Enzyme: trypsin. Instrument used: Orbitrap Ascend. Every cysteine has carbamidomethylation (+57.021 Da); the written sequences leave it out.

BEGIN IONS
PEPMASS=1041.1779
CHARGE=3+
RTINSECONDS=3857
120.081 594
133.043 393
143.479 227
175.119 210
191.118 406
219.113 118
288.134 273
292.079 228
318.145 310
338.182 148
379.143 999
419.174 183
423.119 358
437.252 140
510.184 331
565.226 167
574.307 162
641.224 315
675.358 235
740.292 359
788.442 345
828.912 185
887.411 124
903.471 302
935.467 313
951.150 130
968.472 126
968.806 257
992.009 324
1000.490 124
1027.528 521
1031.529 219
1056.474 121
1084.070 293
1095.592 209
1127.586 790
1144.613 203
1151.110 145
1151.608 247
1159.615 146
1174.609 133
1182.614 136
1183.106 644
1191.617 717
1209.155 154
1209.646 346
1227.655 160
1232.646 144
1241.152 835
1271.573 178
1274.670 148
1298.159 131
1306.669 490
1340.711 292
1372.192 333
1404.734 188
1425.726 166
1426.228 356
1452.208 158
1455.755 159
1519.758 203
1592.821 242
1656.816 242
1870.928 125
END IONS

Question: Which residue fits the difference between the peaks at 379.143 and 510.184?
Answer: The match is methionine (M): gap 131.041, residue mass 131.040.

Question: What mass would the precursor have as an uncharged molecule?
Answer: Subtract 1.00728 from the m/z and multiply the result by 3: 3120.512 Da.

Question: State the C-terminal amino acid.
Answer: Arginine (R).

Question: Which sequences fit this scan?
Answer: AFCMMVQSLAINVHDLM(ox)LQDITHVYR
Assignment confidence: confident

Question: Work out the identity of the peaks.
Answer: [(379.14, "b(3)"), (1241.15, "y(21)++"), (1127.59, "y(19)++"), (1191.62, "y(20)++"), (1183.11, "y(20)-NH3++"), (120.08, "immonium F"), (1027.53, "y(17)++"), (1306.67, "y(22)++"), (191.12, "a(2)"), (133.04, "immonium C(cam)"), (740.29, "b(6)"), (423.12, "internal CMM"), (1209.65, "y(21)-CH4SO++ M+1"), (788.44, "y(6)"), (1372.19, "y(23)++"), (510.18, "b(4)"), (992.01, "y(16)++"), (641.22, "b(5)"), (935.47, "y(15)++"), (903.47, "y(7)"), (1084.07, "y(18)++"), (968.81, "y(24)+++ M+1"), (1592.82, "y(13)-CH4SO"), (1656.82, "y(13)"), (675.36, "y(5)"), (292.08, "internal CM"), (1031.53, "y(8)"), (175.12, "y(1)"), (1095.59, "y(19)-CH4SO++"), (1519.76, "y(12)"), (1144.61, "y(9)"), (1404.73, "y(11)"), (828.91, "y(13)++"), (574.31, "y(4)"), (1227.66, "y(10)-CH4SO"), (1455.76, "y(12)-CH4SO"), (1452.21, "y(24)++"), (1209.16, "y(21)-CH4SO++"), (1274.67, "y(22)-CH4SO++"), (338.18, "y(2)"), (1159.62, "y(20)-CH4SO++"), (1232.65, "y(21)-NH3++"), (437.25, "y(3)"), (1182.61, "y(20)-H2O++"), (1298.16, "y(22)-NH3++"), (968.47, "y(24)+++"), (219.11, "b(2)")]